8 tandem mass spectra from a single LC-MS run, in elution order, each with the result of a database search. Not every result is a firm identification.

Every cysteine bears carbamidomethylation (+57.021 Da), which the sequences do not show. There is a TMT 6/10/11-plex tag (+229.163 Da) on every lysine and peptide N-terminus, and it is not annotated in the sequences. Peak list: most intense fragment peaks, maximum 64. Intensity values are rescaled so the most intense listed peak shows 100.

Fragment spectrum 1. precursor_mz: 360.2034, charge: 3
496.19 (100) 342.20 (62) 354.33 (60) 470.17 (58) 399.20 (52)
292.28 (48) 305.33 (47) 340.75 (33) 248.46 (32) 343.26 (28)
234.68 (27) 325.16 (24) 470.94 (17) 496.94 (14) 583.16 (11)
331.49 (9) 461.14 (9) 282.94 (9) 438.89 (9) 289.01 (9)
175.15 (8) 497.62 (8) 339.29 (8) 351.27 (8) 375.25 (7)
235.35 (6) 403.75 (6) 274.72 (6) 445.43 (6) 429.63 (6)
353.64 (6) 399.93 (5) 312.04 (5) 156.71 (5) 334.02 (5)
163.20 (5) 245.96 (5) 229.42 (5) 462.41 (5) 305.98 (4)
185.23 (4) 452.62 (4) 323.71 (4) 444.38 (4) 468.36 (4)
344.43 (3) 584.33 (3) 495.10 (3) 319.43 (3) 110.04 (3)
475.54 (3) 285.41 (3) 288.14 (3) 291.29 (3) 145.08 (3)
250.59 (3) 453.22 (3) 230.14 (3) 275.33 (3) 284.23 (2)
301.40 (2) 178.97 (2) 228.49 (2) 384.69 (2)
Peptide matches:
- EHLASHR - 55%
Annotated peaks:
496.19 (100) [b2] 342.20 (62) [unknown] 354.33 (60) [parent-H2O³⁺] 470.17 (58) [y4] 399.20 (52) [y3]
292.28 (48) [y5²⁺] 305.33 (47) [b3²⁺] 340.75 (33) [b4²⁺] 248.46 (32) [b2²⁺] 343.26 (28) [unknown]
234.68 (27) [unknown] 325.16 (24) [unknown] 470.94 (17) [unknown] 496.94 (14) [unknown] 583.16 (11) [y5]
331.49 (9) [unknown] 461.14 (9) [unknown] 282.94 (9) [unknown] 438.89 (9) [unknown] 289.01 (9) [unknown]
175.15 (8) [y1] 497.62 (8) [unknown] 339.29 (8) [unknown] 351.27 (8) [unknown] 375.25 (7) [unknown]
235.35 (6) [unknown] 403.75 (6) [unknown] 274.72 (6) [unknown] 445.43 (6) [unknown] 429.63 (6) [unknown]
353.64 (6) [unknown] 399.93 (5) [unknown] 312.04 (5) [y2] 156.71 (5) [unknown] 334.02 (5) [unknown]
163.20 (5) [unknown] 245.96 (5) [unknown] 229.42 (5) [unknown] 462.41 (5) [unknown] 305.98 (4) [unknown]
185.23 (4) [unknown] 452.62 (4) [unknown] 323.71 (4) [unknown] 444.38 (4) [unknown] 468.36 (4) [unknown]
344.43 (3) [unknown] 584.33 (3) [y5 M+1] 495.10 (3) [unknown] 319.43 (3) [unknown] 110.04 (3) [immonium H]
475.54 (3) [unknown] 285.41 (3) [unknown] 288.14 (3) [unknown] 291.29 (3) [unknown] 145.08 (3) [unknown]
250.59 (3) [unknown] 453.22 (3) [unknown] 230.14 (3) [unknown] 275.33 (3) [unknown] 284.23 (2) [unknown]
301.40 (2) [unknown] 178.97 (2) [unknown] 228.49 (2) [unknown] 384.69 (2) [unknown]

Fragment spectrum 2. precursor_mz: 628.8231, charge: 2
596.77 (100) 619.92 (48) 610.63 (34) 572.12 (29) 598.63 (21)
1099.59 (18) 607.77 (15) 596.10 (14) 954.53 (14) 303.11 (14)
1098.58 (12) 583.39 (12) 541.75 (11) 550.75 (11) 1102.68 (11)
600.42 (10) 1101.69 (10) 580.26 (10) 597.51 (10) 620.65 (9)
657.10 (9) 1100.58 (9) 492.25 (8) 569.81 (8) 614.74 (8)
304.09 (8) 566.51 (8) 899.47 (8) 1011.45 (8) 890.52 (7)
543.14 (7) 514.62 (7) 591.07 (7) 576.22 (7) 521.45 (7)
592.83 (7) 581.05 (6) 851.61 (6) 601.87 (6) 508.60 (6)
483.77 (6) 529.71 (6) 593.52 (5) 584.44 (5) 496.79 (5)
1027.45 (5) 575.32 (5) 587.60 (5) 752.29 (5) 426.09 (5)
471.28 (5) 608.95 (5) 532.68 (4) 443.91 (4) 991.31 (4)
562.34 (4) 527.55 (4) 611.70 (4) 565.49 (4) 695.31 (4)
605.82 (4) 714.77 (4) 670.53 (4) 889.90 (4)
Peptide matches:
- GALENHCAR - 80%
Annotated peaks:
596.77 (100) [unknown] 619.92 (48) [parent-H2O²⁺] 610.63 (34) [unknown] 572.12 (29) [unknown] 598.63 (21) [unknown]
1099.59 (18) [unknown] 607.77 (15) [unknown] 596.10 (14) [unknown] 954.53 (14) [unknown] 303.11 (14) [unknown]
1098.58 (12) [unknown] 583.39 (12) [unknown] 541.75 (11) [b8²⁺] 550.75 (11) [unknown] 1102.68 (11) [unknown]
600.42 (10) [b4] 1101.69 (10) [unknown] 580.26 (10) [unknown] 597.51 (10) [unknown] 620.65 (9) [parent-NH3²⁺]
657.10 (9) [y5] 1100.58 (9) [unknown] 492.25 (8) [unknown] 569.81 (8) [unknown] 614.74 (8) [unknown]
304.09 (8) [unknown] 566.51 (8) [unknown] 899.47 (8) [y7] 1011.45 (8) [b7] 890.52 (7) [unknown]
543.14 (7) [y4] 514.62 (7) [unknown] 591.07 (7) [unknown] 576.22 (7) [unknown] 521.45 (7) [unknown]
592.83 (7) [unknown] 581.05 (6) [unknown] 851.61 (6) [b6] 601.87 (6) [unknown] 508.60 (6) [unknown]
483.77 (6) [unknown] 529.71 (6) [unknown] 593.52 (5) [unknown] 584.44 (5) [unknown] 496.79 (5) [unknown]
1027.45 (5) [unknown] 575.32 (5) [unknown] 587.60 (5) [unknown] 752.29 (5) [unknown] 426.09 (5) [unknown]
471.28 (5) [b3] 608.95 (5) [unknown] 532.68 (4) [unknown] 443.91 (4) [unknown] 991.31 (4) [unknown]
562.34 (4) [unknown] 527.55 (4) [unknown] 611.70 (4) [unknown] 565.49 (4) [unknown] 695.31 (4) [unknown]
605.82 (4) [unknown] 714.77 (4) [unknown] 670.53 (4) [unknown] 889.90 (4) [unknown]

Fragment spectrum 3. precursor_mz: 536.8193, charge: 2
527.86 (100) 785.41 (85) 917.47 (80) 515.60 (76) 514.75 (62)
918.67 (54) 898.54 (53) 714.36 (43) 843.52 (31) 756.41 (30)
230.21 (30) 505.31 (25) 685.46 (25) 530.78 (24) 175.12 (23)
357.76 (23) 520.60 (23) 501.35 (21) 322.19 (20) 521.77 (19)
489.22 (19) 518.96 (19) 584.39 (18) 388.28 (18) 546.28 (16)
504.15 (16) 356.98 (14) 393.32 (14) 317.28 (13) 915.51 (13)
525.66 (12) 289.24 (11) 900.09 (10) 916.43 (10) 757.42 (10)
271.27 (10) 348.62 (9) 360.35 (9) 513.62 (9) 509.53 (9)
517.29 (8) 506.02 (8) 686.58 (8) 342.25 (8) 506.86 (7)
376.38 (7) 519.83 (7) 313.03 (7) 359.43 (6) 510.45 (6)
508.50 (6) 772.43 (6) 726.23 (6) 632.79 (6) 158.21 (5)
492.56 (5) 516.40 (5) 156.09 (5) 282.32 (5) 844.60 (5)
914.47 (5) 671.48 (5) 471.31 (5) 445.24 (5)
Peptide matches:
- ATSPGAALR - 90%
Intensity explained: 30%; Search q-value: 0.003; Order taken from the database: P4-A6
Annotated peaks:
527.86 (100) [parent-H2O²⁺] 785.41 (85) [b7] 917.47 (80) [unknown] 515.60 (76) [unknown] 514.75 (62) [unknown]
918.67 (54) [unknown] 898.54 (53) [b8] 714.36 (43) [b6] 843.52 (31) [unknown] 756.41 (30) [unknown]
230.21 (30) [unknown] 505.31 (25) [unknown] 685.46 (25) [unknown] 530.78 (24) [unknown] 175.12 (23) [y1]
357.76 (23) [unknown] 520.60 (23) [unknown] 501.35 (21) [unknown] 322.19 (20) [unknown] 521.77 (19) [unknown]
489.22 (19) [b3] 518.96 (19) [unknown] 584.39 (18) [y6] 388.28 (18) [unknown] 546.28 (16) [unknown]
504.15 (16) [unknown] 356.98 (14) [unknown] 393.32 (14) [unknown] 317.28 (13) [unknown] 915.51 (13) [unknown]
525.66 (12) [unknown] 289.24 (11) [unknown] 900.09 (10) [unknown] 916.43 (10) [unknown] 757.42 (10) [unknown]
271.27 (10) [unknown] 348.62 (9) [unknown] 360.35 (9) [unknown] 513.62 (9) [unknown] 509.53 (9) [unknown]
517.29 (8) [unknown] 506.02 (8) [unknown] 686.58 (8) [unknown] 342.25 (8) [y3-NH3] 506.86 (7) [unknown]
376.38 (7) [unknown] 519.83 (7) [unknown] 313.03 (7) [unknown] 359.43 (6) [y3] 510.45 (6) [unknown]
508.50 (6) [unknown] 772.43 (6) [y8] 726.23 (6) [unknown] 632.79 (6) [unknown] 158.21 (5) [unknown]
492.56 (5) [unknown] 516.40 (5) [unknown] 156.09 (5) [unknown] 282.32 (5) [unknown] 844.60 (5) [unknown]
914.47 (5) [unknown] 671.48 (5) [y7] 471.31 (5) [b3-H2O] 445.24 (5) [unknown]

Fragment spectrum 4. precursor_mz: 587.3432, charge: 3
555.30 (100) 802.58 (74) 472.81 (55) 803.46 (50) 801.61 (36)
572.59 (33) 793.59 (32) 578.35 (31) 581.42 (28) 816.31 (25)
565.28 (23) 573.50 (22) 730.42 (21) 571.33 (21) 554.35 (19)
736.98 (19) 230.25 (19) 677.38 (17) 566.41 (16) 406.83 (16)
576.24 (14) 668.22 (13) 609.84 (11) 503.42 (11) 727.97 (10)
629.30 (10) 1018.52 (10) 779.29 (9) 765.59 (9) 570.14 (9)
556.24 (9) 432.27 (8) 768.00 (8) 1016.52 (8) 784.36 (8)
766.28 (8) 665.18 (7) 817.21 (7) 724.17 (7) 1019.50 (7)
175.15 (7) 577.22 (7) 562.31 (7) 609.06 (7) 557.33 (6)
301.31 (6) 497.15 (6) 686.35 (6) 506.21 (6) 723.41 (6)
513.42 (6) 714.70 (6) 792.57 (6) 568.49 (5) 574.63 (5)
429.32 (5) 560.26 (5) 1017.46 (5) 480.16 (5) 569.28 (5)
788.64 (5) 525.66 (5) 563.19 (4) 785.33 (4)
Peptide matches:
- AMASPEKPTTIR - 80%
Annotated peaks:
555.30 (100) [unknown] 802.58 (74) [unknown] 472.81 (55) [y6²⁺] 803.46 (50) [unknown] 801.61 (36) [unknown]
572.59 (33) [unknown] 793.59 (32) [b11²⁺] 578.35 (31) [b7-H2O²⁺] 581.42 (28) [parent-H2O³⁺] 816.31 (25) [b6]
565.28 (23) [unknown] 573.50 (22) [unknown] 730.42 (21) [y11²⁺] 571.33 (21) [unknown] 554.35 (19) [unknown]
736.98 (19) [b10²⁺] 230.25 (19) [unknown] 677.38 (17) [b9-H2O²⁺] 566.41 (16) [unknown] 406.83 (16) [unknown]
576.24 (14) [unknown] 668.22 (13) [unknown] 609.84 (11) [unknown] 503.42 (11) [b3] 727.97 (10) [b10-H2O²⁺]
629.30 (10) [y9²⁺] 1018.52 (10) [unknown] 779.29 (9) [unknown] 765.59 (9) [unknown] 570.14 (9) [unknown]
556.24 (9) [unknown] 432.27 (8) [b2] 768.00 (8) [unknown] 1016.52 (8) [unknown] 784.36 (8) [unknown]
766.28 (8) [unknown] 665.18 (7) [y10²⁺] 817.21 (7) [b6 M+1] 724.17 (7) [unknown] 1019.50 (7) [unknown]
175.15 (7) [y1] 577.22 (7) [unknown] 562.31 (7) [unknown] 609.06 (7) [unknown] 557.33 (6) [unknown]
301.31 (6) [b1] 497.15 (6) [unknown] 686.35 (6) [b9²⁺] 506.21 (6) [unknown] 723.41 (6) [unknown]
513.42 (6) [unknown] 714.70 (6) [unknown] 792.57 (6) [unknown] 568.49 (5) [unknown] 574.63 (5) [unknown]
429.32 (5) [unknown] 560.26 (5) [unknown] 1017.46 (5) [unknown] 480.16 (5) [unknown] 569.28 (5) [unknown]
788.64 (5) [unknown] 525.66 (5) [unknown] 563.19 (4) [unknown] 785.33 (4) [unknown]

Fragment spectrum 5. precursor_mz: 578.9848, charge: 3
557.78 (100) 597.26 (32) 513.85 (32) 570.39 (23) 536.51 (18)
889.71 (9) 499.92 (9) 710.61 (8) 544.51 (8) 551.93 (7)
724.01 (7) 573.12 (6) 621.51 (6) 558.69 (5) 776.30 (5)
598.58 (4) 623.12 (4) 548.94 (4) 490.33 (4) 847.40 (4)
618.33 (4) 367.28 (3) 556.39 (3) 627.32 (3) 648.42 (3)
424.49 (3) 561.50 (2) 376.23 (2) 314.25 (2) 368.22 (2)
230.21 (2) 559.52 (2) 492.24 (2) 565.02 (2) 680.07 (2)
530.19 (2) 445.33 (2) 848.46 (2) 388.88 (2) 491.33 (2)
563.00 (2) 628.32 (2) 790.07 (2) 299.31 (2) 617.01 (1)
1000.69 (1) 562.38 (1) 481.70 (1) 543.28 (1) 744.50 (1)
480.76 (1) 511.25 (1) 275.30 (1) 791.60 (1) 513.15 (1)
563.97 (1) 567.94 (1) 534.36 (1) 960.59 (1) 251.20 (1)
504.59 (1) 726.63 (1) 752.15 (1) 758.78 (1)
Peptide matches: unidentified

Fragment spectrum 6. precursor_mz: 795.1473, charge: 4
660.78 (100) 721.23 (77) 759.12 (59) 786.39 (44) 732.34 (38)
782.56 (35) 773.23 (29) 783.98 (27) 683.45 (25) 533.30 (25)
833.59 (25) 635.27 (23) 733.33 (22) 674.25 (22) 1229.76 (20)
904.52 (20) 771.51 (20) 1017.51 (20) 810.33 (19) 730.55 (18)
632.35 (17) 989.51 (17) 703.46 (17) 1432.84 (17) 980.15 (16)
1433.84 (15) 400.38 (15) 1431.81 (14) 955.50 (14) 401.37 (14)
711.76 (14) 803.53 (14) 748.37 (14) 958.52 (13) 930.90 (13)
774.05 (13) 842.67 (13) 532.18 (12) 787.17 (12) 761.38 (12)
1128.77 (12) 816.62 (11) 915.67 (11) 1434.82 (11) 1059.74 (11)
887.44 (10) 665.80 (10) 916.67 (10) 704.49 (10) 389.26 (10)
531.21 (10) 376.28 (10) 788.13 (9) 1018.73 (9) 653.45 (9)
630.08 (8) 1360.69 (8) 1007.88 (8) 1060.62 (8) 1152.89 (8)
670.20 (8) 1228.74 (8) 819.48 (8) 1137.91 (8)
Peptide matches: unassigned

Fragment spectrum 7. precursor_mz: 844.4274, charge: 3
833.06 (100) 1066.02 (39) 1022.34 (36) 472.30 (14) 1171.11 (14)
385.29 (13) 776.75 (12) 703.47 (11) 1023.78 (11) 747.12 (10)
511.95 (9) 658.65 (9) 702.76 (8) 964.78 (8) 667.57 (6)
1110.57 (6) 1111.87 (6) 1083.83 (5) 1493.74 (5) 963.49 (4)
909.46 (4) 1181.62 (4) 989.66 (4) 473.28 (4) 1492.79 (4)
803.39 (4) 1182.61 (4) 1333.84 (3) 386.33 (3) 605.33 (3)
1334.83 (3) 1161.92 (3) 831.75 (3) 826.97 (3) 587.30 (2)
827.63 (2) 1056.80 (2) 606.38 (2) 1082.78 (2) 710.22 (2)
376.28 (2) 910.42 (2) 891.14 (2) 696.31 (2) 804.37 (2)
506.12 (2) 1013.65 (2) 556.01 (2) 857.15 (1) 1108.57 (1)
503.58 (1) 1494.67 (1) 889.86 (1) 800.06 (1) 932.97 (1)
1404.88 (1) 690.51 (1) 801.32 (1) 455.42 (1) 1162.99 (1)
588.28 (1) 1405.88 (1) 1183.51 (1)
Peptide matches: unidentified

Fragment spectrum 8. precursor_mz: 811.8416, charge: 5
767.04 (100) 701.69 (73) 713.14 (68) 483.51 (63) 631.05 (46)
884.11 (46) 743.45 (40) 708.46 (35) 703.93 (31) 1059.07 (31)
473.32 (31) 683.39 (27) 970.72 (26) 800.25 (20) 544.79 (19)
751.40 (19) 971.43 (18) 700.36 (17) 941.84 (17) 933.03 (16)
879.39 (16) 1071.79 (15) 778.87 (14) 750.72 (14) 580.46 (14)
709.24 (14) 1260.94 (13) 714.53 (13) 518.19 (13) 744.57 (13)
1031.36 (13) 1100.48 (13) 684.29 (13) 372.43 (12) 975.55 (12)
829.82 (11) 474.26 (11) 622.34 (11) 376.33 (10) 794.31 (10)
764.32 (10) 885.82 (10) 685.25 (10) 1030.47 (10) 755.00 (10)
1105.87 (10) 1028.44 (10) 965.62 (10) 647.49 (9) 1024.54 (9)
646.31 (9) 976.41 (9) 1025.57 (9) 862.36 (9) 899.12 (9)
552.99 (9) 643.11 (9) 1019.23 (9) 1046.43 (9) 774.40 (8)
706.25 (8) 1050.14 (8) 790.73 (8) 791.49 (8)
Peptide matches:
- VADFGLSALANIVGTDAAEAPSPPADAPLEPGQPIPK - 60%
Annotated peaks:
767.04 (100) [unknown] 701.69 (73) [unknown] 713.14 (68) [unknown] 483.51 (63) [y7²⁺] 631.05 (46) [unknown]
884.11 (46) [unknown] 743.45 (40) [unknown] 708.46 (35) [unknown] 703.93 (31) [unknown] 1059.07 (31) [unknown]
473.32 (31) [y2] 683.39 (27) [y4] 970.72 (26) [y17²⁺] 800.25 (20) [unknown] 544.79 (19) [unknown]
751.40 (19) [unknown] 971.43 (18) [unknown] 700.36 (17) [unknown] 941.84 (17) [unknown] 933.03 (16) [unknown]
879.39 (16) [unknown] 1071.79 (15) [unknown] 778.87 (14) [unknown] 750.72 (14) [unknown] 580.46 (14) [unknown]
709.24 (14) [unknown] 1260.94 (13) [unknown] 714.53 (13) [unknown] 518.19 (13) [unknown] 744.57 (13) [unknown]
1031.36 (13) [unknown] 1100.48 (13) [unknown] 684.29 (13) [y4 M+1] 372.43 (12) [unknown] 975.55 (12) [unknown]
829.82 (11) [unknown] 474.26 (11) [y2 M+1] 622.34 (11) [unknown] 376.33 (10) [y1] 794.31 (10) [unknown]
764.32 (10) [unknown] 885.82 (10) [unknown] 685.25 (10) [unknown] 1030.47 (10) [unknown] 755.00 (10) [unknown]
1105.87 (10) [unknown] 1028.44 (10) [unknown] 965.62 (10) [y7] 647.49 (9) [unknown] 1024.54 (9) [unknown]
646.31 (9) [unknown] 976.41 (9) [unknown] 1025.57 (9) [unknown] 862.36 (9) [unknown] 899.12 (9) [unknown]
552.99 (9) [unknown] 643.11 (9) [unknown] 1019.23 (9) [unknown] 1046.43 (9) [unknown] 774.40 (8) [unknown]
706.25 (8) [unknown] 1050.14 (8) [unknown] 790.73 (8) [unknown] 791.49 (8) [unknown]

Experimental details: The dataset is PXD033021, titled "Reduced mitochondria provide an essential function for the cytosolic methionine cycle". In terms of species, the sample is from Paratrimastix pyriformis. Sample details: material: cells; tmt channels: differential centrifugation subcellular fractions (LOPIT). The sample was digested using trypsin. Mass spectrometer: Orbitrap Fusion. Fragmentation method: CID. MS2 resolution: low (0.5 m/z tolerance).